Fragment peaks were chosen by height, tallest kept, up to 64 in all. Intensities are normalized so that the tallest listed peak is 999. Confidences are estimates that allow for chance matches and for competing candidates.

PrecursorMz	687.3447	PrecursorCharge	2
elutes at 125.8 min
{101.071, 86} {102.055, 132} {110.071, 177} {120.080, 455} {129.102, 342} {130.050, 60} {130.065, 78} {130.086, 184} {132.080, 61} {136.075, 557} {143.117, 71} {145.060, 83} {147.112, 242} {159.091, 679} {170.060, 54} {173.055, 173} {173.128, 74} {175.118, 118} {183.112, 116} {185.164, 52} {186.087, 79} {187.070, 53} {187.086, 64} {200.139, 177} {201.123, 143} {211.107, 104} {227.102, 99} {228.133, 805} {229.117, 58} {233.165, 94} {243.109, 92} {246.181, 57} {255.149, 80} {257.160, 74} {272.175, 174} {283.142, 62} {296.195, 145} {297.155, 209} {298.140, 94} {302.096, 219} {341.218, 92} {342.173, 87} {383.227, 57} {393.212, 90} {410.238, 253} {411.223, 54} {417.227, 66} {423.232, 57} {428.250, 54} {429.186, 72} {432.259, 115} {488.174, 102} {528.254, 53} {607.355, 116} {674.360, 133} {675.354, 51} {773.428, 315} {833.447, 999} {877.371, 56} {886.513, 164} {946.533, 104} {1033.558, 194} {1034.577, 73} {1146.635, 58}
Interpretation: DGEWIVNQWVK
How sure: 99%
Modified residues: none | Chemical formula: C64H92N16O18 | Calculated monoisotopic mass: 1372.6776 Da | Error: -2.0 ppm | Matched intensity: 32% | Cleavages seen: 8 of 10 | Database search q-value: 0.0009 | Order taken from the database: D1-G2, N7-Q8
Fragment annotation: 101.071 imm Q | 102.055 imm E | 129.102 y1-H2O | 130.086 y1-NH3 | 145.060 a2 | 147.112 y1 | 159.091 imm W | 173.055 b2 | 246.181 y2 | 302.096 b3 | 342.173 internal VNQ | 429.186 internal NQW | 432.259 y3 | 488.174 b4 | 528.254 internal VNQW | 674.360 y5 | 773.428 y6 | 886.513 y7

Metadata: Peptides were produced with trypsin as the protease. The mass spectrometer used was Q Exactive, with HCD as the fragmentation method.